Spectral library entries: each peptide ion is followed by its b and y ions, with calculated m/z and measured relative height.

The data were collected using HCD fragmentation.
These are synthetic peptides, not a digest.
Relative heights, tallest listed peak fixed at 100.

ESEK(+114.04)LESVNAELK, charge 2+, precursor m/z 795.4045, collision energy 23
pico 889.46 intens. 100 y8
pico 1002.55 intens. 79 y9
pico 760.42 intens. 67 y7
pico 622.85 intens. 40 y10 2+
pico 574.32 intens. 37 y5
pico 687.37 intens. 34 y11 2+
pico 701.35 intens. 31 b5
pico 830.39 intens. 24 b6
pico 588.26 intens. 23 b4
pico 260.20 intens. 22 y2
pico 730.88 intens. 18 y12 2+
pico 673.39 intens. 16 y6
pico 147.11 intens. 13 y1
pico 389.24 intens. 13 y3
pico 1016.49 intens. 13 b8
pico 1330.61 intens. 10 b11
pico 460.28 intens. 9 y4
pico 1244.68 intens. 9 y10
pico 1443.70 intens. 7 b12
pico 917.42 intens. 5 b7
pico 1201.57 intens. 5 b10
pico 346.12 intens. 3 b3
pico 459.21 intens. 3 b7 2+
pico 722.35 intens. 3 b12 2+
pico 1130.53 intens. 3 b9
pico 665.81 intens. 2 b11 2+
pico 217.08 intens. 1 b2
pico 601.29 intens. 1 b10 2+

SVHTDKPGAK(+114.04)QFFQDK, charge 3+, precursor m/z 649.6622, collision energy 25
pico 812.39 intens. 100 y6
pico 880.94 intens. 54 y14 2+
pico 640.33 intens. 27 y10 2+
pico 324.17 intens. 24 b3
pico 632.33 intens. 14 b11 2+
pico 761.89 intens. 14 y12 2+
pico 900.94 intens. 14 b15 2+
pico 843.42 intens. 11 b14 2+
pico 147.11 intens. 8 y1
pico 187.11 intens. 8 b2
pico 262.14 intens. 8 y2
pico 425.21 intens. 8 b4
pico 705.86 intens. 8 b12 2+
pico 527.77 intens. 5 y7 2+
pico 537.27 intens. 5 y4
pico 568.30 intens. 5 b10 2+
pico 684.34 intens. 5 y5
pico 704.37 intens. 5 y11 2+
pico 779.39 intens. 5 b13 2+
pico 1054.53 intens. 5 y7
pico 1279.64 intens. 5 y10
pico 390.20 intens. 3 y3

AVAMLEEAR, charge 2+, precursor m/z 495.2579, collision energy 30
pico 819.40 intens. 100 y7
pico 617.33 intens. 66 y5
pico 171.11 intens. 56 b2
pico 748.37 intens. 45 y6
pico 504.24 intens. 36 y4
pico 242.15 intens. 35 b3
pico 175.12 intens. 13 y1
pico 246.16 intens. 12 y2
pico 375.20 intens. 11 y3
pico 373.19 intens. 4 b4
pico 374.69 intens. 4 y6 2+
pico 309.17 intens. 3 y5 2+
pico 410.21 intens. 1 y7 2+

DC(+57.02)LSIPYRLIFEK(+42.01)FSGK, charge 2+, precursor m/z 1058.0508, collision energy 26
pico 1526.84 intens. 100 y12
pico 1000.54 intens. 95 y16 2+
pico 291.17 intens. 70 y3
pico 438.23 intens. 58 y4
pico 763.92 intens. 58 y12 2+
pico 1231.65 intens. 53 b10
pico 476.18 intens. 49 b4
pico 608.34 intens. 43 y5
pico 276.06 intens. 39 b2
pico 884.45 intens. 39 y7
pico 1507.76 intens. 38 b12
pico 1378.72 intens. 30 b11
pico 204.13 intens. 18 y2
pico 389.15 intens. 16 b3
pico 1677.87 intens. 16 b13
pico 737.38 intens. 14 y6